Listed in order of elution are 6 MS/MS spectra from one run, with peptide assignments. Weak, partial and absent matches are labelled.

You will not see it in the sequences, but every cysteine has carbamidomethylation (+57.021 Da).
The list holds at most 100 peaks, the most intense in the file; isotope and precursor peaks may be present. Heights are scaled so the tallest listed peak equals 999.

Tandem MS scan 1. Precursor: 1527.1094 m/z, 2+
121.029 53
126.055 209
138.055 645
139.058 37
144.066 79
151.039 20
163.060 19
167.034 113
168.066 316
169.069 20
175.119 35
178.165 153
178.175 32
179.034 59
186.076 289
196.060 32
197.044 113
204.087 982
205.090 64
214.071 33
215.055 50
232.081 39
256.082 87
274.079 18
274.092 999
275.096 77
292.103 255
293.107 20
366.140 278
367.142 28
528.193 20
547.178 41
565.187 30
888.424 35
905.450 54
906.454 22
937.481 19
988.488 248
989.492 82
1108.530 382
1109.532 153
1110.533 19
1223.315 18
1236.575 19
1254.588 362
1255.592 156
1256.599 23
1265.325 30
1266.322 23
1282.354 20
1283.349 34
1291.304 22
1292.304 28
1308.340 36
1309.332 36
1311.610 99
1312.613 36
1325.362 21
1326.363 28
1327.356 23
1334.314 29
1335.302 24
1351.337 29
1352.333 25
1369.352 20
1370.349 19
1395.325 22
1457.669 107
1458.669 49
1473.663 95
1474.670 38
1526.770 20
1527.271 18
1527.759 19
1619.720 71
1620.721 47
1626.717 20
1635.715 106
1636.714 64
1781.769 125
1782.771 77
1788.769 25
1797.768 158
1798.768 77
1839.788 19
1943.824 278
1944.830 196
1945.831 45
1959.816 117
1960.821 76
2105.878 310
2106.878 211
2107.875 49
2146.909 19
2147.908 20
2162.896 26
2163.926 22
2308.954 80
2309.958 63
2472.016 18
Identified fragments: 175.119 is y_1 +R, 138.055 is ox HexNAc fragment, 144.066 is ox HexNAc fragment, 168.066 is ox HexNAc-2H2O, 186.076 is ox HexNAc-H2O, 204.087 is ox HexNAc, 274.092 is ox NeuAc-H2O, 292.103 is ox NeuAc, 366.140 is ox HexHexNAc, 528.193 is ox Hex2HexNAc, 905.450 is Y0, 1108.530 is Y1, 1254.588 is Y1+Fuc, 1311.610 is Y2, 1457.669 is Y2+Fuc, 1473.663 is Y3, 1635.715 is Y4, 1797.768 is Y5, 139.058 is ox HexNAc fragment isotope, 169.069 is ox HexNAc-2H2O isotope, 205.090 is ox HexNAc isotope, 275.096 is ox NeuAc-H2O isotope, 293.107 is ox NeuAc isotope, 367.142 is ox HexHexNAc isotope, 906.454 is Y0 isotope, 1109.532 is Y1 isotope, 1110.533 is Y1 2nd isotope, 1255.592 is Y1+Fuc isotope, 1256.599 is Y1+Fuc 2nd isotope, 1312.613 is Y2 isotope, 1458.669 is Y2+Fuc isotope, 1474.670 is Y3 isotope, 1636.714 is Y4 isotope, 1798.768 is Y5 isotope
Possible sequences: {"AMDN[+2147.7510]VTVR": "90%"}
Formula: C118H197N17O73S; Mass error: +3.1 ppm; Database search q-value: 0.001; Order not shown by the fragments: A1-V7

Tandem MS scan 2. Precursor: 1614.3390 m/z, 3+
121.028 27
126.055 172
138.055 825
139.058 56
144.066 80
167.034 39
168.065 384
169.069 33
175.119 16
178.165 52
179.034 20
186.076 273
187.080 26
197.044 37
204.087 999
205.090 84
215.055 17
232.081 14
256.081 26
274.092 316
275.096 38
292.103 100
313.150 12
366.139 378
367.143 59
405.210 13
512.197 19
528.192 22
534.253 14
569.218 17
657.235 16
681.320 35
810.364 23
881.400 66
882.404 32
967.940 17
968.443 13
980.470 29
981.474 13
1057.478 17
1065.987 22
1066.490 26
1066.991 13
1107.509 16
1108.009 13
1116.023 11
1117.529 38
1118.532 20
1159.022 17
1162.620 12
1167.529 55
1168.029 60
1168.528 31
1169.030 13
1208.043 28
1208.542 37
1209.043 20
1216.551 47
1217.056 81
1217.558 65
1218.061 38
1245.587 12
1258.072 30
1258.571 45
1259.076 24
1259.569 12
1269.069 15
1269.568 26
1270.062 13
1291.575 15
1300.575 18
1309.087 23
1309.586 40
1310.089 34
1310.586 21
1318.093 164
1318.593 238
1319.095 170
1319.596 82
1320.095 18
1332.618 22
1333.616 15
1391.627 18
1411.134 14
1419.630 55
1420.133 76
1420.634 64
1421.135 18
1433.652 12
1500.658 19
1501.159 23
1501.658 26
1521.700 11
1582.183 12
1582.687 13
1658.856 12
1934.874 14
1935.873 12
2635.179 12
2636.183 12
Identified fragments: 175.119 is y_1 +R, 405.210 is y_3 +TE, 534.253 is y_4 +E, 681.320 is y_5 +F, 810.364 is y_6 +E, 881.400 is y_7 +A, 980.470 is y_8 +V, 1117.529 is y_9 +H, 1245.587 is y_10 +Q, 1332.618 is y_11 +S, 1065.987 is y_19++, 1057.478 is y_19-NH3++, 138.055 is ox HexNAc fragment, 144.066 is ox HexNAc fragment, 168.065 is ox HexNAc-2H2O, 186.076 is ox HexNAc-H2O, 204.087 is ox HexNAc, 274.092 is ox NeuAc-H2O, 292.103 is ox NeuAc, 366.139 is ox HexHexNAc, 512.197 is ox HexHexNAcFuc, 528.192 is ox Hex2HexNAc, 657.235 is ox HexHexNAcNeuAc, 1216.551 is Y0++, 1318.093 is Y1++, 1419.630 is Y2++, 1500.658 is Y3++, 2635.179 is Y1, 313.150 is int(PNT), 139.058 is ox HexNAc fragment isotope, 169.069 is ox HexNAc-2H2O isotope, 187.080 is ox HexNAc-H2O isotope, 205.090 is ox HexNAc isotope, 275.096 is ox NeuAc-H2O isotope, 367.143 is ox HexHexNAc isotope, 882.404 is y_7 isotope, 981.474 is y_8 isotope, 1066.490 is y_19++ isotope, 1066.991 is y_19++ 2nd isotope, 1118.532 is y_9 isotope, 1217.056 is Y0++ isotope, 1217.558 is Y0++ 2nd isotope, 1218.061 is Y0++ 3rd isotope, 1318.593 is Y1++ isotope, 1319.095 is Y1++ 2nd isotope, 1319.596 is Y1++ 3rd isotope, 1333.616 is y_11 isotope, 1420.133 is Y2++ isotope, 1420.634 is Y2++ 2nd isotope, 1421.135 is Y2++ 3rd isotope, 1501.159 is Y3++ isotope, 1501.658 is Y3++ 2nd isotope, 2636.183 is Y1 isotope
Possible sequences: {"SDVPNTSPNSTSQHVAEFETER with an N-glycan of about 2409 Da, composition not settled": "90%"}

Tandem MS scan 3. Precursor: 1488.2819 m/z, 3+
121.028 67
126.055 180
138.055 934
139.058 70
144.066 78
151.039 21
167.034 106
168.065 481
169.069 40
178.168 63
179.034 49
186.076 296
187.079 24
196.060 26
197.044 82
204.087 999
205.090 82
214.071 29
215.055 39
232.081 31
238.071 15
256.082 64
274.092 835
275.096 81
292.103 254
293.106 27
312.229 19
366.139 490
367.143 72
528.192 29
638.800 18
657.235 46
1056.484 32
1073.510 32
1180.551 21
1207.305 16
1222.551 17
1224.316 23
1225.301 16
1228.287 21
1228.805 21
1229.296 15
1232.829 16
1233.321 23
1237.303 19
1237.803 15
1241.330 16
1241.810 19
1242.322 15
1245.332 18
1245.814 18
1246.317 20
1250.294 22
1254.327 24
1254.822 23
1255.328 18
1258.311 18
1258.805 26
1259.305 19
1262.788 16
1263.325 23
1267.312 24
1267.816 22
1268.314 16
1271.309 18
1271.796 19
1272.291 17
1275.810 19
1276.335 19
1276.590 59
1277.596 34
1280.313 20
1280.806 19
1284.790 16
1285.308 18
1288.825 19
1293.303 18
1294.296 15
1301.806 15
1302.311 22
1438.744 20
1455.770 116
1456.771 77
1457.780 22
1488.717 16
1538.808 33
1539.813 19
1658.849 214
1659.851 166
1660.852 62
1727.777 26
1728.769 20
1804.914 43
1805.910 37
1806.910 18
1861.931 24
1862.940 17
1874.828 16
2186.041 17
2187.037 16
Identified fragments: 1073.510 is y_10, 312.229 is b_3 +VLV, 1056.484 is y_10-NH3, 138.055 is ox HexNAc fragment, 144.066 is ox HexNAc fragment, 168.065 is ox HexNAc-2H2O, 186.076 is ox HexNAc-H2O, 204.087 is ox HexNAc, 274.092 is ox NeuAc-H2O, 292.103 is ox NeuAc, 366.139 is ox HexHexNAc, 528.192 is ox Hex2HexNAc, 657.235 is ox HexHexNAcNeuAc, 1455.770 is Y0, 1658.849 is Y1, 1804.914 is Y1+Fuc, 1861.931 is Y2, 2186.041 is Y4, 139.058 is ox HexNAc fragment isotope, 169.069 is ox HexNAc-2H2O isotope, 187.079 is ox HexNAc-H2O isotope, 205.090 is ox HexNAc isotope, 275.096 is ox NeuAc-H2O isotope, 293.106 is ox NeuAc isotope, 367.143 is ox HexHexNAc isotope, 1456.771 is Y0 isotope, 1457.780 is Y0 2nd isotope, 1659.851 is Y1 isotope, 1660.852 is Y1 2nd isotope, 1805.910 is Y1+Fuc isotope, 1806.910 is Y1+Fuc 2nd isotope, 1862.940 is Y2 isotope, 2187.037 is Y4 isotope
Possible sequences: {"VLVAPPSEEAN[+3007.0580]TTK": "90%"}
Formula: C178H292N24O106; Mass error: +0.9 ppm; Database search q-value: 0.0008; Order not shown by the fragments: V1-V3, P5-K14

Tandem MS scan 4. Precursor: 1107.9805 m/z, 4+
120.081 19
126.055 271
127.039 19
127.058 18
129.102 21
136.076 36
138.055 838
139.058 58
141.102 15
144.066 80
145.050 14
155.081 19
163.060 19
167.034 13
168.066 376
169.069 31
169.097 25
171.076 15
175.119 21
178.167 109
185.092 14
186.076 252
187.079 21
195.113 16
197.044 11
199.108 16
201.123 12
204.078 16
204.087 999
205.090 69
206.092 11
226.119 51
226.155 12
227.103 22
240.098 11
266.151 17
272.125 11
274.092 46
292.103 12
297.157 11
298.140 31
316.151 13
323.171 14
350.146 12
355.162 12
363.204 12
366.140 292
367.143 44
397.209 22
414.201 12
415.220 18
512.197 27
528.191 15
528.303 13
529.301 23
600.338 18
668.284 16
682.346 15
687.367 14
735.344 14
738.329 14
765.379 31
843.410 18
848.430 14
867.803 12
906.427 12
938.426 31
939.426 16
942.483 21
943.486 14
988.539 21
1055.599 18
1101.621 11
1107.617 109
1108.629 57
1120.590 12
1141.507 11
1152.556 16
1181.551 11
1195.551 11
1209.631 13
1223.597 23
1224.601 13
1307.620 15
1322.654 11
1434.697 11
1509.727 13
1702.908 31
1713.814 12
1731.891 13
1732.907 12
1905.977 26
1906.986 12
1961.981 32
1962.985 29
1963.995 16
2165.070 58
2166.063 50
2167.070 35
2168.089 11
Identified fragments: 735.344 is y_6, 848.430 is y_7 +I, 1434.697 is y_13, 316.151 is b_3 +DVT, 415.220 is b_4 +V, 528.303 is b_5 +I, 843.410 is b_8 +EGE, 942.483 is b_9 +V, 129.102 is y_1-H2O, 765.379 is y_14-H2O++, 298.140 is b_3-H2O, 397.209 is b_4-H2O, 1209.631 is b_12-H2O, 138.055 is ox HexNAc fragment, 144.066 is ox HexNAc fragment, 168.066 is ox HexNAc-2H2O, 186.076 is ox HexNAc-H2O, 204.087 is ox HexNAc, 274.092 is ox NeuAc-H2O, 292.103 is ox NeuAc, 366.140 is ox HexHexNAc, 512.197 is ox HexHexNAcFuc, 528.191 is ox Hex2HexNAc, 1961.981 is Y0, 2165.070 is Y1, 201.123 is int(VT), 139.058 is ox HexNAc fragment isotope, 169.069 is ox HexNAc-2H2O isotope, 187.079 is ox HexNAc-H2O isotope, 205.090 is ox HexNAc isotope, 206.092 is ox HexNAc 2nd isotope, 367.143 is ox HexHexNAc isotope, 943.486 is b_9 isotope, 1962.985 is Y0 isotope, 1963.995 is Y0 2nd isotope, 2166.063 is Y1 isotope, 2167.070 is Y1 2nd isotope, 2168.089 is Y1 3rd isotope
Possible sequences: {"DVTVIEGEVATISCQVN[+2465.8937]K as its M+1 isotope": "90%"}
Formula: C177H295N29O98S; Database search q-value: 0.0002; Order not shown by the fragments: D1-T3, E6-E8, A10-T11, S13-K18

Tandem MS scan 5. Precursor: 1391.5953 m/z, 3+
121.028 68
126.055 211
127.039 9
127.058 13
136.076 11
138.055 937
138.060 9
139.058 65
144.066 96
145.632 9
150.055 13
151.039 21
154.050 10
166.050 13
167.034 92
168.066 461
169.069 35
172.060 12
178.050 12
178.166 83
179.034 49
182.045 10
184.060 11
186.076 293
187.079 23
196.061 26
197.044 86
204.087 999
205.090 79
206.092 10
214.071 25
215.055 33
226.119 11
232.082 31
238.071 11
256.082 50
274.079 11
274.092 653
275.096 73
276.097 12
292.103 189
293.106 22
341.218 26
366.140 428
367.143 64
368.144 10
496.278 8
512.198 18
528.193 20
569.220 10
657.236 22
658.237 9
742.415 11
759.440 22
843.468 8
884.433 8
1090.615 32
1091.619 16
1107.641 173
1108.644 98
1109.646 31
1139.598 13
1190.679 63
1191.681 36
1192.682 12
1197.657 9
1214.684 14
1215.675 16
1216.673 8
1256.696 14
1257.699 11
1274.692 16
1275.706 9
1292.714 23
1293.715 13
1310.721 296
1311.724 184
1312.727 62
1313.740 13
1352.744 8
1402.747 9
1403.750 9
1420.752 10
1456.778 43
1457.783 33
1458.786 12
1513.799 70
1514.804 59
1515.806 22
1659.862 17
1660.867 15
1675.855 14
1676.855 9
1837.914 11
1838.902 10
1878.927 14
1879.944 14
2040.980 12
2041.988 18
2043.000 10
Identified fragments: none
Possible sequences: no peptide assigned

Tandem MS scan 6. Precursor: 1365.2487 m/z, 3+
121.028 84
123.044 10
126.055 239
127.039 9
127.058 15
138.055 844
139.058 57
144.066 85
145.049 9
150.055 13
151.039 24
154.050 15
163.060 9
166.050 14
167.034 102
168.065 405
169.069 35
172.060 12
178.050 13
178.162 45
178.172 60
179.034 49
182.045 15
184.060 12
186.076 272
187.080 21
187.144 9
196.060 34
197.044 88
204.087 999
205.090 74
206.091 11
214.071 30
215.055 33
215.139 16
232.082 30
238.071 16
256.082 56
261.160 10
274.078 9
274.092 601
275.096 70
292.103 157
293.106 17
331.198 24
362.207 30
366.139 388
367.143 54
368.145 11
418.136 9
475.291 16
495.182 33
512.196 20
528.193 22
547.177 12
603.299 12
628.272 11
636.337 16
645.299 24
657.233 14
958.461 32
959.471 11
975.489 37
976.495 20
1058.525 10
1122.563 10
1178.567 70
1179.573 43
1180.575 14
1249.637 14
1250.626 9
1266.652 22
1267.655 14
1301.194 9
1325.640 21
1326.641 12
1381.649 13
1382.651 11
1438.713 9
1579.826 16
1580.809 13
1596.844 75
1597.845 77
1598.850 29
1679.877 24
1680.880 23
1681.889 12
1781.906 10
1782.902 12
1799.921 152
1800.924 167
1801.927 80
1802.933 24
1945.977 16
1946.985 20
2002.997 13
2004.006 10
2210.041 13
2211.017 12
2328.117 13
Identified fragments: 331.198 is y_3 +PSK, 636.337 is y_6 +TGF, 975.489 is y_9 +PNQ, 1122.563 is y_10 +F, 215.139 is b_2 +TL, 362.207 is b_3 +F, 475.291 is b_4 +L, 1266.652 is b_11, 958.461 is y_9-NH3, 138.055 is ox HexNAc fragment, 144.066 is ox HexNAc fragment, 168.065 is ox HexNAc-2H2O, 186.076 is ox HexNAc-H2O, 204.087 is ox HexNAc, 366.139 is ox HexHexNAc, 512.196 is ox HexHexNAcFuc, 528.193 is ox Hex2HexNAc, 1596.844 is Y0, 1799.921 is Y1, 1945.977 is Y1+Fuc, 2002.997 is Y2, 261.160 is int(LF), 645.299 is int(PNQTGF), 139.058 is ox HexNAc fragment isotope, 169.069 is ox HexNAc-2H2O isotope, 187.080 is ox HexNAc-H2O isotope, 205.090 is ox HexNAc isotope, 206.091 is ox HexNAc 2nd isotope, 367.143 is ox HexHexNAc isotope, 368.145 is ox HexHexNAc 2nd isotope, 959.471 is y_9-NH3 isotope, 976.495 is y_9 isotope, 1267.655 is b_11 isotope, 1597.845 is Y0 isotope, 1598.850 is Y0 2nd isotope, 1800.924 is Y1 isotope, 1801.927 is Y1 2nd isotope, 1802.933 is Y1 3rd isotope, 1946.985 is Y1+Fuc isotope, 2004.006 is Y2 isotope
Possible sequences: {"TLFLFPNQTGFPSK plus an N-glycan near 2497 Da; its composition is open": "90%"}

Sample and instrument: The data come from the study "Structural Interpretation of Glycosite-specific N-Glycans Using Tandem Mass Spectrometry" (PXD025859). The study develops StrucGP, an algorithm for interpreting site-specific N-glycan structures on intact glycopeptides from tandem mass spectra. Intact glycopeptides from mouse brain, Drosophila cells and a mixture of four standard glycoproteins were analysed, using different combinations of desalting and enrichment columns and exoglycosidase digestions (sialidase, fucosidase, hexosaminidase, galactosidase) to validate the structure assignments. Sample conditions: organism: Mus musculus; material: brain; treatment: untreated; extract: C18 desalting, MAX then HILIC glycopeptide enrichment. The digestion used trypsin. Measured on Orbitrap Fusion Lumos (HCD).